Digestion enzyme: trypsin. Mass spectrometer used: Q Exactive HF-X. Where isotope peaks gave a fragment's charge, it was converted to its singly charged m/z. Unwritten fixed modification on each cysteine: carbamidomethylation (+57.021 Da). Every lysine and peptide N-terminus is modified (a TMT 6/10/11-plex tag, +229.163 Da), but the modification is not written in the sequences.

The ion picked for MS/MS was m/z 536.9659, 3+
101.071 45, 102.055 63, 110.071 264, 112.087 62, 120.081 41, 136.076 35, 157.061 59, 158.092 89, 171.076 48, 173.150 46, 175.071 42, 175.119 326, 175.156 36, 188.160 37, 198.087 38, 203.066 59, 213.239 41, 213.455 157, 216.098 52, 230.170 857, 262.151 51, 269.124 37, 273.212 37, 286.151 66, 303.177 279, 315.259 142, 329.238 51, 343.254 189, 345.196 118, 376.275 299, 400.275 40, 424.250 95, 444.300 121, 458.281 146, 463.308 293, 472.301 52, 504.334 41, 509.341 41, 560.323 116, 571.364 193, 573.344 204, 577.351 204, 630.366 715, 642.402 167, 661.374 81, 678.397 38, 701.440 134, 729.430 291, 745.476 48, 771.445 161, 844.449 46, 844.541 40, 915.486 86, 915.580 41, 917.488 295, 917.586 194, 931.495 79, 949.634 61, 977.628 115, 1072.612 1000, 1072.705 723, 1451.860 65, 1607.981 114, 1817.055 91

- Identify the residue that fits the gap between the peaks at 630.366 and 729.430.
  The residue matching the gap of 99.064 is valine (V), residue mass 99.068.

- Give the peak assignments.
  376.275	y1
463.308	y2
577.351	y3
678.397	y4
343.254	b1
444.300	b2
573.344	b3
630.366	b4
729.430	b5
931.495	b7
560.323	y3-NH3
661.374	y4-NH3
315.259	a1
701.440	a5
102.055	immonium E
230.170	whole tag

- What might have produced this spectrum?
  ITEGVSDTNSK
Assignment confidence: 99%

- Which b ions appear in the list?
  b1, b2, b3, b4, b5 and b7.

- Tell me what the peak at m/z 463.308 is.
  The annotation at m/z 463.308 is y2, which stands for the last 2 residues (SK), charge 1+.

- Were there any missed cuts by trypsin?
  No site was missed.